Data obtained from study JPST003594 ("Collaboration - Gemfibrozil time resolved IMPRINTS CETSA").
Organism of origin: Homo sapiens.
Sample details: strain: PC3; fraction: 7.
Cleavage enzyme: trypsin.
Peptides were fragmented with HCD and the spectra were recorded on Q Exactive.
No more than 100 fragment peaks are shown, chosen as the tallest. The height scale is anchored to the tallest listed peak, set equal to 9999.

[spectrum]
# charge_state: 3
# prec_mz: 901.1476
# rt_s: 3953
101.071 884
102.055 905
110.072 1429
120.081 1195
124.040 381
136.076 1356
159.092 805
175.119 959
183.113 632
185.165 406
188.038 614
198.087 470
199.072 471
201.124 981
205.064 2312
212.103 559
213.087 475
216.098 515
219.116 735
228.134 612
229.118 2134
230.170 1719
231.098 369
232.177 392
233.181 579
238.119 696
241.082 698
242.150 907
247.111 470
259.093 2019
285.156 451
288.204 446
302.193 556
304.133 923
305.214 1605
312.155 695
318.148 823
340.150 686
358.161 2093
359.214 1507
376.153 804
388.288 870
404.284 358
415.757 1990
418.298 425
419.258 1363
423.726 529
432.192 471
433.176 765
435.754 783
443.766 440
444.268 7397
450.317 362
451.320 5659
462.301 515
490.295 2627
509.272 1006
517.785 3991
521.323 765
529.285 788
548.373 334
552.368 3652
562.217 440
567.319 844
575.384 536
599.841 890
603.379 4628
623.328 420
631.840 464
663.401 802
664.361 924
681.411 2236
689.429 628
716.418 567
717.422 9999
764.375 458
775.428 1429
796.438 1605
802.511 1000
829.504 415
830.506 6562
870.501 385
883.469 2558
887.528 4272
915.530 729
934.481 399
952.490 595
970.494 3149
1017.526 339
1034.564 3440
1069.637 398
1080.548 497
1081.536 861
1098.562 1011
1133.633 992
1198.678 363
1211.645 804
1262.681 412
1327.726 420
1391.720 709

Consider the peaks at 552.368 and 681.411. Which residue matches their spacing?
The spacing comes out at 129.043. That corresponds to glutamate (E), residue mass 129.043.

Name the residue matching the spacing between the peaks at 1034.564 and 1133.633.
Between the peaks lies a gap of 99.069, matching valine (V), for which the residue mass is 99.068.

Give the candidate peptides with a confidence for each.
[TMTpro]-NALNIGM[Oxidation]VEEVLQSSDETK[TMTpro]
Probability correct: 99%

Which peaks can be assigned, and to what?
y1 = 451.32 | y2 = 552.37 | y3 = 681.41 | y4 = 796.44 | y5 = 883.47 | y6 = 970.49 | y7 = 1098.56 | y8 = 1211.65 | b1 = 419.26 | b2 = 490.30 | b3 = 603.38 | b4 = 717.42 | b5 = 830.51 | b6 = 887.53 | b7 = 1034.56 | b8 = 1133.63 | b9 = 1262.68 | b10 = 1391.72 | y3-H2O = 663.40 | y6-H2O = 952.49 | y7-H2O = 1080.55 | y7-NH3 = 1081.54 | b6-NH3 = 870.50 | b8-CH4SO = 1069.64 | b9-CH4SO = 1198.68 | b10-CH4SO = 1327.73 | a2 = 462.30 | a3 = 575.38 | a4 = 689.43 | a5 = 802.51 | internal QS-H2O = 198.09 | internal VE-CO = 201.12 | internal GM[Oxidation] = 205.06 | internal ET-H2O = 213.09 | internal QS = 216.10 | internal M[Oxidation]V-CO = 219.12 | internal LN = 228.13 | internal VE = 229.12 | internal ET = 231.10 | internal EE-H2O = 241.08 | internal LQ = 242.15 | internal M[Oxidation]V = 247.11 | internal EE = 259.09 | internal NIG = 285.16 | internal GM[Oxidation]V = 304.13 | internal IGM[Oxidation] = 318.15 | internal VEE-H2O = 340.15 | internal VEE = 358.16 | internal M[Oxidation]VE = 376.15 | internal NIGM[Oxidation] = 432.19 | internal GM[Oxidation]VE = 433.18 | Q immonium = 101.07 | E immonium = 102.06 | tag ion = 305.21

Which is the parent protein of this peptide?
Ethylmalonyl-CoA decarboxylase (ECHDC1, Q9NTX5), residues 222 to 240.

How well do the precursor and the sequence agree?
theoretical_mz=901.1452; error=+2.7 ppm.